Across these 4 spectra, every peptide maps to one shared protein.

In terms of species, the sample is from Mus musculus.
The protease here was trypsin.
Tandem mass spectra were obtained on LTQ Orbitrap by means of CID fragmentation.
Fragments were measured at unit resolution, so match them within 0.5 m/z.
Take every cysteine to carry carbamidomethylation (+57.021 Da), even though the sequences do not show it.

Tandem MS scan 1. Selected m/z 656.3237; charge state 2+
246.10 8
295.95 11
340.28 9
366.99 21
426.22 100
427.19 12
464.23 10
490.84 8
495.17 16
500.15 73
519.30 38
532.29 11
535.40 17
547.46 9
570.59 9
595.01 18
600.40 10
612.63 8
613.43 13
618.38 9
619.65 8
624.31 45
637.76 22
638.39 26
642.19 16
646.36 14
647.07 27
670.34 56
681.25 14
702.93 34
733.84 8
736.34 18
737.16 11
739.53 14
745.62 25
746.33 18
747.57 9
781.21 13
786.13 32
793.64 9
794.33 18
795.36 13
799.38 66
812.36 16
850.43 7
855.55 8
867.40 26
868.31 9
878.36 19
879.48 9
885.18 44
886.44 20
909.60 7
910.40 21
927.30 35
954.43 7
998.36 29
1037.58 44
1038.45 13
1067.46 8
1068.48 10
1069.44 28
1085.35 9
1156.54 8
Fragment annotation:
y3 +IAH: 340.28
y4 +C: 500.15
y5 +L: 613.43
y6 +G: 670.34
y7 +E: 799.38
y8 +Q: 927.30
y8++: 464.23
y9 +A: 998.36
y10 +A: 1069.44
y10++: 535.40
b6: 642.19
b8 +GL: 812.36
b10 +CI: 1085.35
b11 +A: 1156.54
y8-H2O: 909.60
y8-NH3: 910.40
y9-H2O++: 490.84
b3-H2O: 295.95
b5-H2O: 495.17
b6-H2O: 624.31
b7-H2O: 681.25
b8-H2O: 794.33
b9-H2O: 954.43
b10-H2O: 1067.46
b10-NH3: 1068.48
parent-H2O++: 647.07
Candidates, best first:
  ELAAQEGLCIAH (prob. 99%)

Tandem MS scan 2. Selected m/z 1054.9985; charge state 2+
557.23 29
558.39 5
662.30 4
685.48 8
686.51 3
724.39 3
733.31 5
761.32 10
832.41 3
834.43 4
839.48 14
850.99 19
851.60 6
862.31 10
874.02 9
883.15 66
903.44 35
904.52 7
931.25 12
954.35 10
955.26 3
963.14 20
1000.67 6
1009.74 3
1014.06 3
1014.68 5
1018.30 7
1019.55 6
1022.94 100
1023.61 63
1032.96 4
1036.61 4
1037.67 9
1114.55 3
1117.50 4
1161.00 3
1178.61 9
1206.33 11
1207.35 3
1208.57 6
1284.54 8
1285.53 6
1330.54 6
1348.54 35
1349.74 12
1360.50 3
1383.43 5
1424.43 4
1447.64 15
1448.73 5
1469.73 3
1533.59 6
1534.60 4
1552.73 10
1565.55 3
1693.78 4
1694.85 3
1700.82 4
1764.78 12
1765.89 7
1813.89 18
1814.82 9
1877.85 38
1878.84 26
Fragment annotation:
y5: 557.23
y6 +K: 685.48
y7 +M[Oxidation]: 832.41
y8 +A: 903.44
y9 +D: 1018.30
y10 +C: 1178.61
y12 +GL: 1348.54
y13 +V: 1447.64
y13++: 724.39
y15++ +GY: 834.43
y16 +P: 1764.78
y16++: 883.15
y17++ +C: 963.14
y18++ +L: 1019.55
b6: 662.30
b7 +V: 761.32
b11: 1206.33
b13 +AM[Oxidation]: 1424.43
b14 +K: 1552.73
b17 +PID: 1877.85
y12-H2O: 1330.54
y16-H2O++: 874.02
a7: 733.31
y17-H2O++ or y17-NH3++: 954.35
y5 iso1: 558.39
y6 iso1: 686.51
y8 iso1: 904.52
b11 iso1: 1207.35
y13 iso1: 1448.73
y16 iso1: 1765.89
b17 iso1: 1878.84
Candidates, best first:
  ALCPGYVGLCDAM[Oxidation]KPIDGR (prob. 99%)

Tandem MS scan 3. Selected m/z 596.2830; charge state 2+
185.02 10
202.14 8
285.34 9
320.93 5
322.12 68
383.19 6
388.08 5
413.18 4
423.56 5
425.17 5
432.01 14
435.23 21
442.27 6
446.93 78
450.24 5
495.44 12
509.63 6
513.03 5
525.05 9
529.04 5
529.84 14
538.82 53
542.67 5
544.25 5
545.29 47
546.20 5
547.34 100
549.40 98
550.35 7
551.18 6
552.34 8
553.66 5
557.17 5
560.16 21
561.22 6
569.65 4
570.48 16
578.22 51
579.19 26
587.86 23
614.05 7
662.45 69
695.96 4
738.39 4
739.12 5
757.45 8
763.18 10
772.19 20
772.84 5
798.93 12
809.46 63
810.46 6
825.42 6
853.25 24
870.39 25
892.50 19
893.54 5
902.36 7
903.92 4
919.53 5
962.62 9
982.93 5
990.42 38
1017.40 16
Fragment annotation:
y2 +FR: 322.12
y3 +I: 435.23
y4 +N: 549.40
y5 +L: 662.45
y6 +F: 809.46
y7 +T[Phospho]: 990.42
b2 +SN: 202.14
b3 +T[Phospho]: 383.19
b7: 870.39
b8 +F: 1017.40
y7-H3PO4: 892.50
y7-H3PO4++: 446.93
b2-NH3: 185.02
b4-H3PO4: 432.01
b4-NH3: 513.03
b5-H3PO4: 545.29
b7-NH3: 853.25
b8-H3PO4: 919.53
parent-H3PO4++: 547.34
b5-H3PO4 iso1: 546.20
y4 iso1: 550.35
y6 iso1: 810.46
y7-H3PO4 iso1: 893.54
Candidates, best first:
  SNT[Phospho]FLNIFR (prob. 98%)

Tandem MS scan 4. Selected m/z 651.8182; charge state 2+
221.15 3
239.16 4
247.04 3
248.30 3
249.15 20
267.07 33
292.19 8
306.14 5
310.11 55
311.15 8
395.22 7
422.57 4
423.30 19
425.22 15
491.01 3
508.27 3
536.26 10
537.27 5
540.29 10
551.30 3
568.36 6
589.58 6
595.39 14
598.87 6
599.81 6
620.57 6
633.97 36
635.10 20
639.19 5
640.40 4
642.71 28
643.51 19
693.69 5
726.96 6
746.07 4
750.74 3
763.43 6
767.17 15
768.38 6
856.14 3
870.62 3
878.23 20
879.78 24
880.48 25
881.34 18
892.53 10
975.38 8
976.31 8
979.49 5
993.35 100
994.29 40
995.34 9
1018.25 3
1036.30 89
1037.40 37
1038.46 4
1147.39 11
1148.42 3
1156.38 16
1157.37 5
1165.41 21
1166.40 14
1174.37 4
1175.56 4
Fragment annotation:
y2 +YK: 310.11
y3 +D: 425.22
y4 +D: 540.29
y6 +NI: 767.17
y7 +L: 880.48
y8 +V: 979.49
y9 +G: 1036.30
y10 +E: 1165.41
b2 +HE: 267.07
b4 +GV: 423.30
b5 +L: 536.26
b7 +NI: 763.43
b8 +D: 878.23
b9 +D: 993.35
b10 +Y: 1156.38
y2-H2O: 292.19
y10-H2O: 1147.39
b2-H2O: 249.15
b3-H2O: 306.14
b9-H2O: 975.38
a2: 239.16
a4: 395.22
a5: 508.27
parent-H2O++: 642.71
b5 iso1: 537.27
y7 iso1: 881.34
b9 iso1: 994.29
y9 iso1: 1037.40
b10 iso1: 1157.37
y10 iso1: 1166.40
Candidates, best first:
  HEGVLNIDDYK (prob. 99%)

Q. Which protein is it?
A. Metabotropic glutamate receptor 1 (Grm1, P97772).

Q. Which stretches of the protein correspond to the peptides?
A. ELAAQEGLCIAH (246-257), ALCPGYVGLCDAMKPIDGR (430-448), HEGVLNIDDYK (501-511), SNTFLNIFR (869-877).

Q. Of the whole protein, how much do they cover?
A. 4% of the protein: 51 of 1199 residues.